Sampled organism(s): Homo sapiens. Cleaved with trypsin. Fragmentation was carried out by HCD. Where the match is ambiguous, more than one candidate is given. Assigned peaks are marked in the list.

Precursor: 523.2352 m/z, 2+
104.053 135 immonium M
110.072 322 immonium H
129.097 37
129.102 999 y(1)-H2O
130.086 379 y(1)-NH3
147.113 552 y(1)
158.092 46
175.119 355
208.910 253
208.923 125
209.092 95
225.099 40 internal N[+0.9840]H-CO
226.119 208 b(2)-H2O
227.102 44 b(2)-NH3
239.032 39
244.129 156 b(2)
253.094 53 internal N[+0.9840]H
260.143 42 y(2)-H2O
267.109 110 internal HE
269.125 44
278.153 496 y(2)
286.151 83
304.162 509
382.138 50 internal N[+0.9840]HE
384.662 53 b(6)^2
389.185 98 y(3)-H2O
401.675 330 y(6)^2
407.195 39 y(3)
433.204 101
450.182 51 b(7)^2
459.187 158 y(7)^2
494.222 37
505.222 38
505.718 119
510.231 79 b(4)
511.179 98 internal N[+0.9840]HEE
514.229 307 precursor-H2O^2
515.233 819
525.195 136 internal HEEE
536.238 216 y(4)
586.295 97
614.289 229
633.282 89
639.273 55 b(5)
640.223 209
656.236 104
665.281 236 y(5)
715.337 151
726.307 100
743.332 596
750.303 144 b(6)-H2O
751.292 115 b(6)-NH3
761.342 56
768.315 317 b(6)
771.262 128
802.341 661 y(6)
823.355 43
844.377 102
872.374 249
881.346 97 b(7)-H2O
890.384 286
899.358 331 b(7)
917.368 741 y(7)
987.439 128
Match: KN[+0.9840]HEEEMK [99%]
Modifications: deamidation on N2
Molecular formula: C42H68N12O17S